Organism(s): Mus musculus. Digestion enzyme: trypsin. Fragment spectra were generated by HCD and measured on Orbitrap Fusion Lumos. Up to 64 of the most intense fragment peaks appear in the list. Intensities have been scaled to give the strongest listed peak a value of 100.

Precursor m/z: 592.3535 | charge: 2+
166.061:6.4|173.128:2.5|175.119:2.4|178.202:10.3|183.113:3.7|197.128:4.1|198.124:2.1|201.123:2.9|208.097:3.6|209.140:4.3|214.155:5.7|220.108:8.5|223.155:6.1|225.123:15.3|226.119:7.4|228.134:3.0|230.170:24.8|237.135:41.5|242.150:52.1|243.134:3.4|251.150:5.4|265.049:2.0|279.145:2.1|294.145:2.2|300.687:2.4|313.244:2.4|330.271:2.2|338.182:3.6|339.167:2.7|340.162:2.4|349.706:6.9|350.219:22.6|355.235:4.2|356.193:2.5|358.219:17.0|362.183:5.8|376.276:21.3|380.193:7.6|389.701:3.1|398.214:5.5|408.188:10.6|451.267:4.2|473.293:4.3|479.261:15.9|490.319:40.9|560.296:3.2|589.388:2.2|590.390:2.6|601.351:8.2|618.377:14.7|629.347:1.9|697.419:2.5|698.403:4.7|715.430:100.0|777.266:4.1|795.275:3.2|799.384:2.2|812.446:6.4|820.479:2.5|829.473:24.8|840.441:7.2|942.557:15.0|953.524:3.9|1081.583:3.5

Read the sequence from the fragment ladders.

The neutral mass of the precursor (m/z 592.3535, 2+) is 1182.692 Da.

Reading the y ions from the C-terminus, with water plus a proton (19.018) as the start:
y1 376.276: +357.258 = K(+229.16)
y2 490.319: +114.043 = N
y3 618.377: +128.058 = Q
y4 715.430: +97.053 = P
y5 829.473: +114.043 = N
y6 942.557: +113.084 = L/I
Taking the last y ion from MH+ leaves 241.14 = a gap that may be L/I + Q (this step gives no order)

b ladder (N-terminus first), start = proton (1.007):
b2 242.150: +241.143 = a gap that may be L/I + Q (this step gives no order)
b3 355.235: +113.085 = L/I

Combined: <241.143>LNPQNK[TMT6plex]. These steps give only the mass of each gap. Mass does not tell L from I, so L stands for either.

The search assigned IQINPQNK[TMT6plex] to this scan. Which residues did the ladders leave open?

IQ weighs 241.143, for the gap of 241.143.
Total: 1182.692 Da calculated, 1182.692 Da from the precursor.

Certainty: 0.99
Peak identities:
int. PQ-CO: 198.12
a2: 214.16
b2-NH3: 225.12
int. PQ: 226.12
int. IN: 228.13
cleaved tag: 230.17
b2: 242.15
int. NPQ: 340.16
y4-NH3^2: 349.71
b3: 355.24
int. QIN: 356.19
y4^2: 358.22
y1: 376.28
b4-H2O: 451.27
y2-NH3: 473.29
y2: 490.32
y3-NH3: 601.35
y3: 618.38
y4-H2O: 697.42
y4-NH3: 698.40
y4: 715.43
y5-NH3: 812.45
y5: 829.47
y6: 942.56